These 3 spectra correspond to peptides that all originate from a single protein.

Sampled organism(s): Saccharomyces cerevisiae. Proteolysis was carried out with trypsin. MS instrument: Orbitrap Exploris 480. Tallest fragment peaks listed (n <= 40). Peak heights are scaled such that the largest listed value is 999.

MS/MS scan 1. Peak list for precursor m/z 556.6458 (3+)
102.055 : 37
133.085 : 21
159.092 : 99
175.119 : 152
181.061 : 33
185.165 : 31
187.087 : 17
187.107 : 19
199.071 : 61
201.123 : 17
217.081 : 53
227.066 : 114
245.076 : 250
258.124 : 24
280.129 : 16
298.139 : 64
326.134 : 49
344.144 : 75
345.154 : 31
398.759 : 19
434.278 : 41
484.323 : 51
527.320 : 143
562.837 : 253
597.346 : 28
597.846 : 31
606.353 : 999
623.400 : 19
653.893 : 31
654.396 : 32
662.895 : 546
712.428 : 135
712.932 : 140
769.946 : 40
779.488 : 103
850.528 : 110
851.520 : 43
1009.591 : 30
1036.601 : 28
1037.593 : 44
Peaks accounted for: a1 = 102.055 | imm(W) = 159.092 | y1 = 175.119 | int. LS = 201.123 | a2 = 217.081 | b2-H2O = 227.066 | b2 = 245.076 | int. AW = 258.124 | b3-H2O = 326.134 | b3 = 344.144 | int. SAW = 345.154 | y7++ = 398.759 | y8++ = 434.278 | y4 = 484.323 | y9++ = 527.320 | y10++ = 562.837 | y11-H2O++ = 597.346 | y11-NH3++ = 597.846 | y11++ = 606.353 | y5-NH3 = 623.400 | y12-H2O++ = 653.893 | y12-H2O++ M+1 = 654.396 | y12++ = 662.895 | y13++ = 712.428 | y13++ M+1 = 712.932 | y14++ = 769.946 | y7-NH3 = 779.488 | y8-NH3 = 850.528 | y9-NH3 = 1036.601
Assignment: EDVLSAWAGVRPLVR, high, 99%

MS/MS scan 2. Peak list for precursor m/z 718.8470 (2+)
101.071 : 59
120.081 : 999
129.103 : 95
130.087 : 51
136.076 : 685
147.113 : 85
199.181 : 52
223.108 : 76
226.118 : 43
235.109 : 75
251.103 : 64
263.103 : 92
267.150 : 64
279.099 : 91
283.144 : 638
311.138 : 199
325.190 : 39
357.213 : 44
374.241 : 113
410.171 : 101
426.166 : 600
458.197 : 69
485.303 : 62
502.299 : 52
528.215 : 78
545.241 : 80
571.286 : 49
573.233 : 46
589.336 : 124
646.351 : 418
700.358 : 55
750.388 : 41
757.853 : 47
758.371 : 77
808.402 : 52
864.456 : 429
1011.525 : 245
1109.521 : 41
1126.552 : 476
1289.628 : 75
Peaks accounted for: imm(Q) = 101.071 | imm(F) = 120.081 | y1-H2O = 129.103 | y1-NH3 = 130.087 | imm(Y) = 136.076 | y1 = 147.113 | int. DF-CO = 235.109 | int. YD-CO = 251.103 | int. DF = 263.103 | int. YD = 279.099 | a2 = 283.144 | b2 = 311.138 | y3-NH3 = 357.213 | y3 = 374.241 | int. DFF = 410.171 | b3 = 426.166 | y4 = 502.299 | a4 = 545.241 | b4 = 573.233 | y5 = 589.336 | y6 = 646.351 | y7-NH3 = 700.358 | y8 = 864.456 | y9 = 1011.525 | y10-NH3 = 1109.521 | y10 = 1126.552 | y11 = 1289.628
Assignment: FYDFFAGSQNLK, high, 99%

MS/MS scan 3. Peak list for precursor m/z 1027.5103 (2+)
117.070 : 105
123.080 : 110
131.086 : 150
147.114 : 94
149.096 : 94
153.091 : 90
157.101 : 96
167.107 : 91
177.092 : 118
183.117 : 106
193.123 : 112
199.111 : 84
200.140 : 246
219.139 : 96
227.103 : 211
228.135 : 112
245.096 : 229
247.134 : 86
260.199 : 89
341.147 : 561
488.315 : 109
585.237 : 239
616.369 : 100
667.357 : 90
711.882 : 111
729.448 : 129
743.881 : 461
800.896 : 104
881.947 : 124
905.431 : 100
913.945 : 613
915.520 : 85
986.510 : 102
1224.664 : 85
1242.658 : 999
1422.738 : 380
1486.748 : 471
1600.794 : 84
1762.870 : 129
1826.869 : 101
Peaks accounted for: y1 = 147.114 | a2 = 200.140 | int. PE = 227.103 | b2 = 228.135 | int. PM[Oxidation] = 245.096 | y2 = 260.199 | int. PEN = 341.147 | y4 = 488.315 | int. PENPM[Oxidation] = 585.237 | y5 = 616.369 | y13-CH4SO++ = 711.882 | y6 = 729.448 | y13++ = 743.881 | y14++ = 800.896 | y16-CH4SO++ = 881.947 | y16-NH3++ = 905.431 | y16++ = 913.945 | y8 = 915.520 | y11-H2O = 1224.664 | y11 = 1242.658 | y13 = 1486.748 | y14 = 1600.794 | y16 = 1826.869
Assignment: QVPENPM[Oxidation]PTEADIQDILK, high, 99%

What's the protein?
Glycerol-3-phosphate dehydrogenase, mitochondrial (GUT2, P32191).

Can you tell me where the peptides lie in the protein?
FYDFFAGSQNLK (177-188), QVPENPMPTEADIQDILK (379-396), EDVLSAWAGVRPLVR (409-423).

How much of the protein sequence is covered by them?
That is 45 of 649 residues, so 7%.